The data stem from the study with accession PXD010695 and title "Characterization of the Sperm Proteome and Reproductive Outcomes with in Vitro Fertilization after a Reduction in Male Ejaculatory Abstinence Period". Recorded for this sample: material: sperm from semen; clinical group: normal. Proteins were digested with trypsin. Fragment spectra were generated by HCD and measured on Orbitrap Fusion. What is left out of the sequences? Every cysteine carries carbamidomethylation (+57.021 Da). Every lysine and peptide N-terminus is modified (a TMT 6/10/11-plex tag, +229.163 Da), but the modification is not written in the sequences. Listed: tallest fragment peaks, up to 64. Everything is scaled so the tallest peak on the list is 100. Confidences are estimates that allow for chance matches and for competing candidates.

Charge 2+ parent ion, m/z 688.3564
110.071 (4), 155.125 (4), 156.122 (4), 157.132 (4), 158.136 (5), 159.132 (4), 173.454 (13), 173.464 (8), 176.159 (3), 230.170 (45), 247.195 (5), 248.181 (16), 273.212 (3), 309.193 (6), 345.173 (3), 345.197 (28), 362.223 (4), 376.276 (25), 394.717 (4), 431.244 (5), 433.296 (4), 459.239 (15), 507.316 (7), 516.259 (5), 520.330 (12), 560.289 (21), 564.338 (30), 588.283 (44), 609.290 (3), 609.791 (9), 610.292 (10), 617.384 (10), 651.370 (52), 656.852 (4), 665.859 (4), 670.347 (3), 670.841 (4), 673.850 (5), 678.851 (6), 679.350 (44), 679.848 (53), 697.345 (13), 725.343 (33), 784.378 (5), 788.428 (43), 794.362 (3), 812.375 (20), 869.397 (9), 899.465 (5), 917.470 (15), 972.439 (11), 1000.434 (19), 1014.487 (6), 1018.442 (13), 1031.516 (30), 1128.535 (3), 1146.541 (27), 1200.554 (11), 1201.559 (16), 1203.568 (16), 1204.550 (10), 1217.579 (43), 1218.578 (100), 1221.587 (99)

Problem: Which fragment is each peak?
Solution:
- y1 +K, 376.276
- y2 +M, 507.316
- y3 +G, 564.338
- y4 +S, 651.370
- y5 +H, 788.428
- y5 2+, 394.717
- y6 +E, 917.470
- y7 +N, 1031.516
- y7 2+, 516.259
- b1 +D, 345.197
- b2 +N, 459.239
- b3 +E, 588.283
- b4 +H, 725.343
- b5 +S, 812.375
- b6 +G, 869.397
- b7 +M, 1000.434
- y6-H2O, 899.465
- y7-NH3, 1014.487
- b5-H2O, 794.362
- a2, 431.244
- a3, 560.289
- a4, 697.345
- a5, 784.378
- a7, 972.439
- parent-H2O 2+, 679.350
- parent-NH3 2+, 679.848
- imm H, 110.071
- cleaved tag, 230.170

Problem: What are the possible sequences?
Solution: DNEHSGMK - confident